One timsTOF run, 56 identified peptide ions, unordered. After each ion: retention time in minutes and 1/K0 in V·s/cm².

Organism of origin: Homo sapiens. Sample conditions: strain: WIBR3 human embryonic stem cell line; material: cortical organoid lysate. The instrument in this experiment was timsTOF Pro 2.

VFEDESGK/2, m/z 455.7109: 8.7 min, 1/K0 0.747
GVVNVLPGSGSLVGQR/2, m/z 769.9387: 53.7 min, 1/K0 0.985
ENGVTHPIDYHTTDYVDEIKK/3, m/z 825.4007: 40.5 min, 1/K0 0.966
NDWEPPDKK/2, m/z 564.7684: 11.1 min, 1/K0 0.829
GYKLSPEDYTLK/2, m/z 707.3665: 39.5 min, 1/K0 0.957
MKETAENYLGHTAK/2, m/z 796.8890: 15.9 min, 1/K0 1.060
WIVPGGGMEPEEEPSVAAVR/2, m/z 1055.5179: 61.8 min, 1/K0 1.129
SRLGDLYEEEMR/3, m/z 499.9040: 41.4 min, 1/K0 0.746
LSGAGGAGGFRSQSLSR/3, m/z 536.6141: 20.7 min, 1/K0 0.795
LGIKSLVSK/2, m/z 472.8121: 29.6 min, 1/K0 0.807
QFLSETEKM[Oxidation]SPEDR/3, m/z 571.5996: 21.1 min, 1/K0 0.832
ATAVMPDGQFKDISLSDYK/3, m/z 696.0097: 54.9 min, 1/K0 0.864
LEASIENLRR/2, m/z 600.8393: 26.2 min, 1/K0 0.914
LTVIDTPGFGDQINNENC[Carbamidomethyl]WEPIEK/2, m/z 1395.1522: 70.2 min, 1/K0 1.295
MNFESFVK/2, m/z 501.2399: 49.2 min, 1/K0 0.820
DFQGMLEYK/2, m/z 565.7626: 50.9 min, 1/K0 0.828
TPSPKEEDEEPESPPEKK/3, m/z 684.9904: 10.6 min, 1/K0 0.889
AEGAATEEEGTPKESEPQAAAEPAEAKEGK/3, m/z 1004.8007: 19.8 min, 1/K0 1.010
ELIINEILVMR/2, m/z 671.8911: 79.5 min, 1/K0 0.927
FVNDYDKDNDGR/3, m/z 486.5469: 12.2 min, 1/K0 0.725
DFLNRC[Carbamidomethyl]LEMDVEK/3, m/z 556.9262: 52.9 min, 1/K0 0.766
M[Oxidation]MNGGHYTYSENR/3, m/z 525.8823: 10.2 min, 1/K0 0.773
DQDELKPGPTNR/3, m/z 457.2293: 11.2 min, 1/K0 0.697
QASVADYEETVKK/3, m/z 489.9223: 20.9 min, 1/K0 0.749
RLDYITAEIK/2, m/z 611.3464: 39.1 min, 1/K0 0.920
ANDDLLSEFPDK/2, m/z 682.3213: 53.1 min, 1/K0 0.933
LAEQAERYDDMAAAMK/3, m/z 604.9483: 38.6 min, 1/K0 0.838
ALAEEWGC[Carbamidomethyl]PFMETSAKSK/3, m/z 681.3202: 71.8 min, 1/K0 0.878
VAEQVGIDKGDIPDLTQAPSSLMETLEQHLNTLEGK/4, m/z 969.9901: 97.5 min, 1/K0 0.960
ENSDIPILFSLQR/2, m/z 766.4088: 71.8 min, 1/K0 0.971
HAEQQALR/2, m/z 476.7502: 1.8 min, 1/K0 0.776
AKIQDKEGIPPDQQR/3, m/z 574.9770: 11.3 min, 1/K0 0.777
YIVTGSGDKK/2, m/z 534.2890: 5.8 min, 1/K0 0.825
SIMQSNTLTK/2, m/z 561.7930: 22.0 min, 1/K0 0.864
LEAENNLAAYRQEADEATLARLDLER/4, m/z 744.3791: 59.8 min, 1/K0 0.945
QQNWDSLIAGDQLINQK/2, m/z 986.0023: 64.0 min, 1/K0 1.122
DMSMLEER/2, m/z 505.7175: 33.9 min, 1/K0 0.805
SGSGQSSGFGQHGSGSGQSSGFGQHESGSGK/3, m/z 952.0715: 10.1 min, 1/K0 0.954
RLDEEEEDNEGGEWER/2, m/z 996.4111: 26.2 min, 1/K0 1.062
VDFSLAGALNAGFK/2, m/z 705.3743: 71.8 min, 1/K0 0.942
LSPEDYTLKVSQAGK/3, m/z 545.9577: 40.0 min, 1/K0 0.793
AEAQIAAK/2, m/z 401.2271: 5.3 min, 1/K0 0.721
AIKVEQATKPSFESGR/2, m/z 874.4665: 21.2 min, 1/K0 1.025
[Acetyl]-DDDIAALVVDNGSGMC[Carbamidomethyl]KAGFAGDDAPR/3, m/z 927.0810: 72.7 min, 1/K0 1.015
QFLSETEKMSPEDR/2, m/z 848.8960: 32.1 min, 1/K0 1.040
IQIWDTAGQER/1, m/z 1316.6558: 42.1 min, 1/K0 1.536
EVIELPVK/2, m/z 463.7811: 45.5 min, 1/K0 0.814
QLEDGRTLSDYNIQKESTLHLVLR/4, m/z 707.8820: 56.5 min, 1/K0 0.904
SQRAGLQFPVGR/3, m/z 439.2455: 30.5 min, 1/K0 0.753
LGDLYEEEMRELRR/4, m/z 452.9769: 47.8 min, 1/K0 0.723
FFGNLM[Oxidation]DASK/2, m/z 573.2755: 37.1 min, 1/K0 0.847
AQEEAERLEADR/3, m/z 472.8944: 12.0 min, 1/K0 0.752
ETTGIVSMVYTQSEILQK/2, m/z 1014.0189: 68.3 min, 1/K0 1.132
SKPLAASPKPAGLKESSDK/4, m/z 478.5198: 11.3 min, 1/K0 0.797
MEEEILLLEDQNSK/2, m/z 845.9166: 57.1 min, 1/K0 1.034
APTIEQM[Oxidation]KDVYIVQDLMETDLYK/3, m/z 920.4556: 74.9 min, 1/K0 0.973